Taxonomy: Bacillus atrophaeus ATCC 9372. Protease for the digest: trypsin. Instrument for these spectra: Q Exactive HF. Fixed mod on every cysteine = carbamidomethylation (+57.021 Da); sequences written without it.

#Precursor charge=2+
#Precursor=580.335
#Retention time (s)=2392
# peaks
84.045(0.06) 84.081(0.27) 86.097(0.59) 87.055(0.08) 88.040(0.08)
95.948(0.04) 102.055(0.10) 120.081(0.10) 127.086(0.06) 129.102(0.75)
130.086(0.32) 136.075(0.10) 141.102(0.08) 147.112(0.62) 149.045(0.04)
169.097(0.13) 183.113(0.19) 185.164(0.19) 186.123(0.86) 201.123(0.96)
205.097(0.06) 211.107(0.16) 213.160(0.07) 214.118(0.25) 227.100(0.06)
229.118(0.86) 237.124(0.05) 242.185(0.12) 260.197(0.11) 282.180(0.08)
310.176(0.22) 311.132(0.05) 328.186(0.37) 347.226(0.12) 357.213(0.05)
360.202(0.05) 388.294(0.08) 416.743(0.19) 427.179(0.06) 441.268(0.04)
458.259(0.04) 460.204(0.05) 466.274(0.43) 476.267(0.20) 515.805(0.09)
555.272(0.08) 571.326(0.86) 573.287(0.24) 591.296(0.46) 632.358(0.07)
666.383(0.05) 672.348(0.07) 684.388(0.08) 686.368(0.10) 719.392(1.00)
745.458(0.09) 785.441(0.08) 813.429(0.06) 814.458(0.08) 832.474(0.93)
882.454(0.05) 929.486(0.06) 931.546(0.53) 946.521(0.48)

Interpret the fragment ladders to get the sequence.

The 2+ precursor ion, m/z 580.335, has neutral mass 1158.655 Da.

y-ion ladder, read starting at the C-terminus, from H2O plus a proton (19.018):
y1 147.112: +128.094 = K
y2 260.197: +113.085 = L/I
y3 347.226: +87.029 = S
y4 476.267: +129.041 = E
y5 591.296: +115.029 = D
y6 719.392: +128.096 = K
y7 832.474: +113.082 = L/I
y8 931.546: +99.072 = V
Final y -> MH+: 228.12 = possibly D + L/I, or E + V (order not shown)

The b ladder begins at 1.007 (a proton) and is read from the N-terminus:
b2 229.118: +228.111 = possibly D + L/I, or E + V, or M + P (order not shown)
b3 328.186: +99.068 = V
b4 441.268: +113.082 = L/I
b6 684.388: +243.120 = possibly D + K, or G + W, or R + S (order not shown)
b7 813.429: +129.041 = E
Gap between the last b ion and the whole peptide (MH+, less water): 328.22 = a gap, not read here

That gives [gap 228.111]VLKDESLK; these steps do not settle the rest. Mass does not tell L from I, so L stands for either.

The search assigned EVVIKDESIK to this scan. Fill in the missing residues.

EV weighs 228.111, for the gap of 228.111.
Whole peptide: calculated 1158.650 Da, measured 1158.655.

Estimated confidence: 0.90
Annotated peaks:
imm. E-18: 84.045
imm. K-17: 84.081
imm. L/I: 86.097
imm. D: 88.040
a(1): 102.055
y(1)-18: 129.102
y(1)-17: 130.086
y(1): 147.112
internal VI-28: 185.164
a(2): 201.123
b(2)-18: 211.107
internal VI: 213.160
b(2): 229.118
y(2)-18: 242.185
y(2): 260.197
b(3)-18: 310.176
b(3): 328.186
y(3): 347.226
internal IKD: 357.213
y(6)^2: 360.202
y(7)^2: 416.743
b(4): 441.268
y(4)-18: 458.259
internal KDES: 460.204
y(8)^2: 466.274
y(4): 476.267
y(9)^2: 515.805
precursor-18^2: 571.326
y(5)-18: 573.287
y(5): 591.296
b(6)-18: 666.383
b(6): 684.388
y(6): 719.392
a(7): 785.441
b(7): 813.429
y(7)-18: 814.458
y(7): 832.474
b(8)-18: 882.454
y(8): 931.546